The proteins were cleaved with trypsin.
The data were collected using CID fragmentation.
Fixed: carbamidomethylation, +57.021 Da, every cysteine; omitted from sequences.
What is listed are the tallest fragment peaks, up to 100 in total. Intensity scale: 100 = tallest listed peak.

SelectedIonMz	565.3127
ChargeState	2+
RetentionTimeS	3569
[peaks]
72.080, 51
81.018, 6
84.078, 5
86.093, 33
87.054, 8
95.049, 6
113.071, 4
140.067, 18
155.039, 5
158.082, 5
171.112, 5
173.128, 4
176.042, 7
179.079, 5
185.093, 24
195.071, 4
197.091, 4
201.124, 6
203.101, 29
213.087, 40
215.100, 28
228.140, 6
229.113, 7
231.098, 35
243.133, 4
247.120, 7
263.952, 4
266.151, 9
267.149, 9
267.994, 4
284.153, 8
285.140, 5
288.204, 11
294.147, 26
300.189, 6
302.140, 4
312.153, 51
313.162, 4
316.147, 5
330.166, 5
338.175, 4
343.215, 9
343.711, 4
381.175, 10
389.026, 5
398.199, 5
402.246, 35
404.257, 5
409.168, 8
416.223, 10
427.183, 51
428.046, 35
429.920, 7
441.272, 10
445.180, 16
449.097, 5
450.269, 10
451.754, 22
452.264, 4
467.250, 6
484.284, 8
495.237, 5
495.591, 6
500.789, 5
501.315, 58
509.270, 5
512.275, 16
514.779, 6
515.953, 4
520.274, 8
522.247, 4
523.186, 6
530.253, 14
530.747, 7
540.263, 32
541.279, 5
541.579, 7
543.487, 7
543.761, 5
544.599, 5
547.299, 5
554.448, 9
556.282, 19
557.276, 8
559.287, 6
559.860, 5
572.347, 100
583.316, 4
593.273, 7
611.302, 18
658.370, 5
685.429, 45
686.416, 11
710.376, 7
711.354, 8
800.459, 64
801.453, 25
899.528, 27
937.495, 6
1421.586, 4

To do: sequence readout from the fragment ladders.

Precursor neutral mass is 1128.611 Da (m/z 565.3127, charge state 2+).

y series, reading in from the C-terminus, initial value water plus a proton (19.018):
y2 288.204: +269.186 = possibly L/I + R (order not shown)
y3 402.246: +114.042 = N
y4 501.315: +99.069 = V
y5 572.347: +71.032 = A
y6 685.429: +113.082 = L/I
y7 800.459: +115.030 = D
y8 899.528: +99.069 = V
Remaining mass between the last y ion and MH+: 230.09 = possibly E + T, or M + V (order not shown)

b ladder as read from the N-terminus, with a proton (1.007) as the base:
b2 231.098: +230.091 = possibly E + T, or M + V (order not shown)
b3 330.166: +99.068 = V

Sequence with mass gaps: <230.091>VDLAVN<269.186>. Any L could be I.

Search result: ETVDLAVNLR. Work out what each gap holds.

230.091 = ET (calculated 230.090)
269.186 = LR (calculated 269.185)
The peptide's calculated mass is 1128.614 Da.

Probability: 99%
Annotated peaks: immonium V at 72.080, internal AV at 171.112, internal TV-CO at 173.128, internal TV at 201.124, a2 at 203.101, b2-H2O at 213.087, internal VD at 215.100, b2 at 231.098, y2 at 288.204, b3-H2O at 312.153, internal TVD at 316.147, b3 at 330.166, y6^2+ at 343.215, y3 at 402.246, b4-H2O at 427.183, y8^2+ at 450.269, y4-NH3 at 484.284, y9^2+ at 500.789, y4 at 501.315, b5-H2O at 540.263, y5 at 572.347, b6-H2O at 611.302, y6 at 685.429, b7-H2O at 710.376, y7 at 800.459, y8 at 899.528, b9-H2O at 937.495